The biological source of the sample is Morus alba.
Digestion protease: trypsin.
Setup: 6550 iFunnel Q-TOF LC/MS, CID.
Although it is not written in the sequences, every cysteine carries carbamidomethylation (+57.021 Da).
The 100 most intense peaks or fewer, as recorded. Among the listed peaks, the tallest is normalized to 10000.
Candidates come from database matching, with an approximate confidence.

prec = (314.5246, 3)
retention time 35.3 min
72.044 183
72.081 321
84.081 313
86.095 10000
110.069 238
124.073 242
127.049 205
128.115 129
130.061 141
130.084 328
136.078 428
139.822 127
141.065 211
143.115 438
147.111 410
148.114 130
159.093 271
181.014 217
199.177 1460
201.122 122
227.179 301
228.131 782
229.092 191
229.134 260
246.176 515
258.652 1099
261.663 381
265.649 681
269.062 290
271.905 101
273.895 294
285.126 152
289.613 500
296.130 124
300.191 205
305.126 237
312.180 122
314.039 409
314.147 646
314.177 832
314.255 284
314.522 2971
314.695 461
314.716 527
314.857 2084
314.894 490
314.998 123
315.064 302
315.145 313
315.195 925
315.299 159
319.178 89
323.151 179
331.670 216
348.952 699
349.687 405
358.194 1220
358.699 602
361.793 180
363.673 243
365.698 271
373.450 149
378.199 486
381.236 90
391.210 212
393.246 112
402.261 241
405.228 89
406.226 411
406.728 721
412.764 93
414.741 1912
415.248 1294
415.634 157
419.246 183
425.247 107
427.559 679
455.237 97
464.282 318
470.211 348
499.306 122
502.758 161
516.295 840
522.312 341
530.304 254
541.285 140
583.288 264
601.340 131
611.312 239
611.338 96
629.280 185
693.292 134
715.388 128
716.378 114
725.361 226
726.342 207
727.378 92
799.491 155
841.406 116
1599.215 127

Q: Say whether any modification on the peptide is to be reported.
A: No, none to report.

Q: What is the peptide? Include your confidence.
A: LLNAHFVK
Certainty: 99%
Competing matches: none found

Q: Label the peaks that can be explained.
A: {"72.08": "immonium V", "84.08": "immonium K-NH3", "86.10": "immonium L/I", "110.07": "immonium H", "130.08": "y(1)-NH3", "147.11": "y(1)", "199.18": "a(2)", "228.13": "internal LN", "229.13": "internal LN iso1", "246.18": "y(2)", "314.52": "parent³⁺", "314.86": "parent³⁺ iso1", "349.69": "y(6)-NH3²⁺", "358.19": "y(6)²⁺", "358.70": "y(6)²⁺ iso1", "393.25": "y(3)", "406.23": "y(7)-NH3²⁺", "414.74": "y(7)²⁺", "455.24": "internal AHFV", "470.21": "internal NAHF", "530.30": "y(4)", "601.34": "y(5)", "715.39": "y(6)"}

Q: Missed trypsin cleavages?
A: No missed cleavages.

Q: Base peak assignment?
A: m/z: 86.095 | Ion: immonium L/I | Description: the immonium ion of leucine or isoleucine

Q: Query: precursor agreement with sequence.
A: That is an error of +2.7 ppm, since the calculated m/z is 314.5238.